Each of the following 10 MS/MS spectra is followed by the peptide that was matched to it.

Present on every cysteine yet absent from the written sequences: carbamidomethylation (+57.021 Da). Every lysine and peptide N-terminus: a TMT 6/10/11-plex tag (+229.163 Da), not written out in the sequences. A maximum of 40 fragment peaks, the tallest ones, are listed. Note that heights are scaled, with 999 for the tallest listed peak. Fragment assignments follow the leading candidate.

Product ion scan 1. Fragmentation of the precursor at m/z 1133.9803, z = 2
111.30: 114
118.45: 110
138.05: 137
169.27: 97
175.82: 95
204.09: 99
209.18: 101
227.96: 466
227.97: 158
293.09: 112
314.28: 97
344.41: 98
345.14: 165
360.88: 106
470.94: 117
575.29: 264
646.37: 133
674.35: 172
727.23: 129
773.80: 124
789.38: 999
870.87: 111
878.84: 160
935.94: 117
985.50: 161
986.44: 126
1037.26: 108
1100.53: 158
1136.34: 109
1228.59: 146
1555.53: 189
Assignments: int. ESQ at 345.14, b3 at 575.29, b4 at 674.35, b5 at 789.38, b7 at 985.50, b8 at 1100.53, b9 at 1228.59
Leading candidate: TDEVDPVDQSSESQEEDE
How sure: 0.90
Modified residues: only the fixed ones | Cleavages seen: 6 of 17 | Species: Drosophila melanogaster

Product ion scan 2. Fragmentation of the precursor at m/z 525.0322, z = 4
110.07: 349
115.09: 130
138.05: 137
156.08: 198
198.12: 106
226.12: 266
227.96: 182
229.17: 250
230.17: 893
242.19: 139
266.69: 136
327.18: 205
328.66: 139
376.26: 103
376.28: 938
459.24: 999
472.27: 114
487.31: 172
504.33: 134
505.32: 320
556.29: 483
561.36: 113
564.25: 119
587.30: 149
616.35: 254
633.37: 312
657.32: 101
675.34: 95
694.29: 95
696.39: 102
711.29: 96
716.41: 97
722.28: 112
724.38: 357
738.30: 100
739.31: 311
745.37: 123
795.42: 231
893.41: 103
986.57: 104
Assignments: intact tag at 230.17, y1 at 376.28, b3 at 472.27, y2-NH3 at 487.31, y2 at 504.33, b4 at 587.30, b6 at 745.37
Leading candidate: GGQDSAAAPQPQQQQK
How sure: 0.90
Modified residues: only the fixed ones | Cleavages seen: 5 of 15 | Species: Drosophila melanogaster

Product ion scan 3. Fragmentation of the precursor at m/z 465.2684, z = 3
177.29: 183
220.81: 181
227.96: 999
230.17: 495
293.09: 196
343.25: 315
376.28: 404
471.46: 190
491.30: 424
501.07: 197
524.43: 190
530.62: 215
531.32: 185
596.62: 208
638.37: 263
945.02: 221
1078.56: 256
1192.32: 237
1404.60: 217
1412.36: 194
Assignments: intact tag at 230.17, b1 at 343.25, y1 at 376.28, y2 at 491.30, b3 at 531.32, y3 at 638.37
Leading candidate: LMGQPFDK
How sure: 0.99
Modified residues: only the fixed ones | Cleavages seen: 5 of 7 | Species: Drosophila melanogaster

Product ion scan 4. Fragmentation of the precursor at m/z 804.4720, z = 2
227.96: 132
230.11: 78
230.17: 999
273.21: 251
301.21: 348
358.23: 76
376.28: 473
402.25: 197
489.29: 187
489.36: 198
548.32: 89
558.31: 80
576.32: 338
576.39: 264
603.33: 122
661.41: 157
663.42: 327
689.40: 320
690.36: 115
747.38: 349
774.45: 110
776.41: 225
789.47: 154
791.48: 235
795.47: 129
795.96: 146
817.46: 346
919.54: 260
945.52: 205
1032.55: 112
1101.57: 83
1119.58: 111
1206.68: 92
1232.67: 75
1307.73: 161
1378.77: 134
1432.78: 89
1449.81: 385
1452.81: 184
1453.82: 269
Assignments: intact tag at 230.17, a1 at 273.21, b1 at 301.21, y1 at 376.28, b2 at 402.25, b3 at 489.29, y2 at 489.36, a4 at 548.32, b4-H2O at 558.31, b4 at 576.32, y3 at 576.39, a5 at 661.41, y4 at 663.42, b5 at 689.40, y5-NH3 at 774.45, a6 at 789.47, y5 at 791.48, p-H2O++ at 795.47, p-NH3++ at 795.96, b6 at 817.46, y6 at 919.54, b7 at 945.52, b8 at 1032.55, b9-H2O at 1101.57, b9 at 1119.58, y9 at 1206.68, b10 at 1232.67, y10 at 1307.73
Leading candidate: ATSSLQQSSLK
How sure: 0.99
Modified residues: only the fixed ones | Cleavages seen: 10 of 10 | Species: Drosophila melanogaster

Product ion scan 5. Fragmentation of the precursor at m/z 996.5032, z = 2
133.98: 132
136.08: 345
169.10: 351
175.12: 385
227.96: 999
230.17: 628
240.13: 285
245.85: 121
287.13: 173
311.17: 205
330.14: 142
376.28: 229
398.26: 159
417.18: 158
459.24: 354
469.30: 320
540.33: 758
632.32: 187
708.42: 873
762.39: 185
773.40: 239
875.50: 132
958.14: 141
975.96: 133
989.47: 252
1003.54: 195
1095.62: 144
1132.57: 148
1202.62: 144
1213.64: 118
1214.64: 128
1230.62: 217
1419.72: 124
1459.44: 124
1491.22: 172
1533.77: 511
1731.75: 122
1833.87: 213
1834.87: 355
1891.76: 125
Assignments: y1 at 175.12, intact tag at 230.17, b3 at 459.24, y6 at 762.39, b7 at 773.40, b9 at 989.47, y9 at 1003.54, y10 at 1132.57, a12 at 1202.62, b12 at 1230.62, y13 at 1419.72, y15 at 1533.77
Leading candidate: GGDGGSISEIGAPTNFQR
How sure: 0.90
Modified residues: only the fixed ones | Cleavages seen: 7 of 17 | Species: Drosophila melanogaster

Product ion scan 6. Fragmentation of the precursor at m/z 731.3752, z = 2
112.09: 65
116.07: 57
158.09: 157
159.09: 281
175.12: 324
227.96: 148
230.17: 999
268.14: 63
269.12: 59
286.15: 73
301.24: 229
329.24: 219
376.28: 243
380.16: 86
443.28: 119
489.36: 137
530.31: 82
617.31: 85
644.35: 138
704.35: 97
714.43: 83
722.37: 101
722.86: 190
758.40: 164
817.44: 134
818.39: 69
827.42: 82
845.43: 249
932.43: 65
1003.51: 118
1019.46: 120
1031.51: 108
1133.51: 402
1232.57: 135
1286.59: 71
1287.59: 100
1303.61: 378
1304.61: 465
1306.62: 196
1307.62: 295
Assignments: Imm-R-NH3 at 112.09, y1-NH3 at 158.09, Imm-W at 159.09, y1 at 175.12, intact tag at 230.17, y2-NH3 at 286.15, a1 at 301.24, b1 at 329.24, b2 at 443.28, b3 at 530.31, y4 at 617.31, b4 at 644.35, y5 at 704.35, p-H2O++ at 722.37, p-NH3++ at 722.86, b5 at 758.40, a6 at 817.44, y6 at 818.39, b6-H2O at 827.42, b6 at 845.43, y7 at 932.43, a7 at 1003.51, y8 at 1019.46, b7 at 1031.51, y9 at 1133.51
Leading candidate: VNSNNSWQQR
How sure: 0.99
Modified residues: only the fixed ones | Cleavages seen: 8 of 9 | Species: Drosophila melanogaster

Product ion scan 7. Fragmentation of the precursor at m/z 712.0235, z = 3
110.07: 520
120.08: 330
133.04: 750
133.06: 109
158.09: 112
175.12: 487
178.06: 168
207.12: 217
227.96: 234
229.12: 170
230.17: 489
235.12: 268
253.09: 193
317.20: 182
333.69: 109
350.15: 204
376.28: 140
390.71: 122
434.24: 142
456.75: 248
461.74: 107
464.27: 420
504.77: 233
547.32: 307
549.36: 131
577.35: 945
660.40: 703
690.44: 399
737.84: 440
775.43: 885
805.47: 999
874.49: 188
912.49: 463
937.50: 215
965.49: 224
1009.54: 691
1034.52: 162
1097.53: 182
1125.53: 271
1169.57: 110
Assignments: Imm-H at 110.07, Imm-F at 120.08, Imm-C(cam) at 133.04, y1-NH3 at 158.09, y1 at 175.12, int. PH-CO at 207.12, int. LD at 229.12, intact tag at 230.17, int. PH at 235.12, int. HD at 253.09, b1 at 317.20, int. PHD at 350.15, y4 at 434.24, y8++ at 456.75, b2 at 464.27, y5 at 547.32, a3 at 549.36, b3 at 577.35, y6 at 660.40, b4 at 690.44, b10++ at 737.84, y7 at 775.43, b5 at 805.47, y8 at 912.49, a6 at 937.50, b6 at 965.49, y9 at 1009.54, a7 at 1097.53, b7 at 1125.53, y10 at 1169.57
Leading candidate: SFLLDCCPHDILASTR
How sure: 0.99
Modified residues: only the fixed ones | Cleavages seen: 13 of 15 | Species: Drosophila melanogaster

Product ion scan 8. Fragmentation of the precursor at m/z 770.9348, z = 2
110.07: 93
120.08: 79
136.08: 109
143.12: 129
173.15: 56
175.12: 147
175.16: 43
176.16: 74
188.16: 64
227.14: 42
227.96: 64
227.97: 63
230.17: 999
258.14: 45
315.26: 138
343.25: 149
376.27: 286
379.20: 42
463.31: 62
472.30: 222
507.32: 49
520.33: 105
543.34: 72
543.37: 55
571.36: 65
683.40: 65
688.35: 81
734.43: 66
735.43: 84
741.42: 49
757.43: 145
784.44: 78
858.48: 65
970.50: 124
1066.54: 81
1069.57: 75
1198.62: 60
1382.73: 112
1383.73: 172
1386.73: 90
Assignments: Imm-Y at 136.08, intact tag at 230.17, a1 at 315.26, b1 at 343.25, y1 at 376.27, y2 at 463.31, b2 at 472.30, y3 at 520.33, a3 at 543.37, b3 at 571.36, y4 at 683.40, b5 at 757.43, y5 at 784.44, b6 at 858.48, y7 at 970.50, y8 at 1069.57, y9 at 1198.62
Leading candidate: IEVGETYGSK
How sure: 0.99
Modified residues: only the fixed ones | Cleavages seen: 8 of 9 | Species: Drosophila melanogaster

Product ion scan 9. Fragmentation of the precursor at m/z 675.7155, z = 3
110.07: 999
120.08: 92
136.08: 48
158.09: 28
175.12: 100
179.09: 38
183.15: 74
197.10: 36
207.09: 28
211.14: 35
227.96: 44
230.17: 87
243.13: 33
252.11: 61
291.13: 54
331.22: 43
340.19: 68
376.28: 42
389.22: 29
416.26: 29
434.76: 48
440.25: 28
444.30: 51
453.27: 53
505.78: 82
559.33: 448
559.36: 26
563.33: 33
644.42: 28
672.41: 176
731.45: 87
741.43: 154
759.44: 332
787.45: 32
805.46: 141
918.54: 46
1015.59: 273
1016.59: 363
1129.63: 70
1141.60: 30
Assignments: Imm-H at 110.07, Imm-F at 120.08, y1-NH3 at 158.09, y1 at 175.12, int. PL-CO at 183.15, int. PL at 211.14, intact tag at 230.17, int. LE at 243.13, int. HN at 252.11, b1 at 331.22, int. PLE at 340.19, int. LFQ at 389.22, y3 at 416.26, b2 at 444.30, int. PLEL at 453.27, b7++ at 505.78, b3 at 559.33, y4 at 563.33, a4 at 644.42, b4 at 672.41, a5 at 731.45, b5-H2O at 741.43, b5 at 759.44, y6-H2O at 787.45, y6 at 805.46, y7 at 918.54, y8 at 1015.59, y9 at 1129.63
Leading candidate: TLDLSHNPLELFQLR
How sure: 0.99
Modified residues: only the fixed ones | Cleavages seen: 12 of 14 | Species: Drosophila melanogaster

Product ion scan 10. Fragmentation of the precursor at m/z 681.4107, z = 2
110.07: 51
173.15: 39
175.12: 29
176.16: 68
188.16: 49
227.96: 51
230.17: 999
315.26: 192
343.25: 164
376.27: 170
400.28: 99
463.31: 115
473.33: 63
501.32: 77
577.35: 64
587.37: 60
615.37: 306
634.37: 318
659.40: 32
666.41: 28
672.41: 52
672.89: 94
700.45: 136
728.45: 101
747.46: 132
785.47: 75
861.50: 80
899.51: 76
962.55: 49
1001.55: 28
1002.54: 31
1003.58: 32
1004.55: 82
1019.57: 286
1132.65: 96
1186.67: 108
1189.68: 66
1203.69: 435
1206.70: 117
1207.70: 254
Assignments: intact tag at 230.17, a1 at 315.26, b1 at 343.25, y1 at 376.27, b2 at 400.28, y2 at 463.31, a3 at 473.33, b3 at 501.32, y3 at 577.35, a4 at 587.37, b4 at 615.37, y4 at 634.37, p-H2O++ at 672.41, p-NH3++ at 672.89, a5 at 700.45, b5 at 728.45, y5 at 747.46, b6 at 785.47, y6 at 861.50, b7 at 899.51, y7 at 962.55, y8-H2O at 1001.55, y8-NH3 at 1002.54, y8 at 1019.57
Leading candidate: IGTNIGNSK
How sure: 0.99
Modified residues: only the fixed ones | Cleavages seen: 8 of 8 | Species: Drosophila melanogaster

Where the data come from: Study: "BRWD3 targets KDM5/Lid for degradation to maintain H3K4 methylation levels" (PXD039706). Species of origin: Drosophila melanogaster. Experimental condition: material: embryos; time: 18-24 h after egg laying; extract: anti-HA immunoprecipitation; mixed conditions: BRWD3-HA IP and Oregon-R control IP, 3 replicates each. Digestion of the proteins employed trypsin. The instrument in this experiment was Orbitrap Fusion; ions were fragmented by HCD.